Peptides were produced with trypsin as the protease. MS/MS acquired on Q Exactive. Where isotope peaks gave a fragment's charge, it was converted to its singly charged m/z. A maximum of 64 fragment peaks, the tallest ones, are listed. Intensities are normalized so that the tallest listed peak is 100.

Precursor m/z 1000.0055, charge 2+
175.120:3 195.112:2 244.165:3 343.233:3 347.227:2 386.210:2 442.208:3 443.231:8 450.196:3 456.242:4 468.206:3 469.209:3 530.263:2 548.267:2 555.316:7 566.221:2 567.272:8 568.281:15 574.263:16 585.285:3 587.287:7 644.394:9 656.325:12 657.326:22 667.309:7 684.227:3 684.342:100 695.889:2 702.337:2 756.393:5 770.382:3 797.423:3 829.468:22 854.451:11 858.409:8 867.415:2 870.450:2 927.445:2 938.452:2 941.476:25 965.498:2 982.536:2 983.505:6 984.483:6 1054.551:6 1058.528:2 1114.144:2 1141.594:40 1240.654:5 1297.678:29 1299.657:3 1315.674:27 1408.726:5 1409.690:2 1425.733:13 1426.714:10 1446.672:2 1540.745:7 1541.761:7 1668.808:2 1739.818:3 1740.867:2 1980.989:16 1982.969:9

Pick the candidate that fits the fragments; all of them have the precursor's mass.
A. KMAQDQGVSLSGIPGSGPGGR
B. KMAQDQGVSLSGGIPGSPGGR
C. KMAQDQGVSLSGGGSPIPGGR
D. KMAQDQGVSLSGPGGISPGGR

A: KMAQDQGVSLSGIPGSGPGGR. Matches among the b and y ions: 22 for A, 18 for B, 17 for C and 18 for D.

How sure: confident
Identified fragments:
m/z 175.120: y1
m/z 386.210: y4
m/z 443.231: y5
m/z 530.263: y6
m/z 587.287: y7
m/z 684.342: y8
m/z 797.423: y9
m/z 854.451: y10
m/z 941.476: y11
m/z 1054.551: y12
m/z 1141.594: y13
m/z 1240.654: y14
m/z 1297.678: y15
m/z 1425.733: y16
m/z 1540.745: y17
m/z 1668.808: y18
m/z 870.450: y19++
m/z 574.263: b5
m/z 702.337: b6
m/z 858.409: b8
m/z 1058.528: b10
m/z 1315.674: b13
m/z 667.309: y8-NH3
m/z 1408.726: y16-NH3
m/z 442.208: b4-NH3
m/z 927.445: b9-H2O
m/z 770.382: b16-NH3++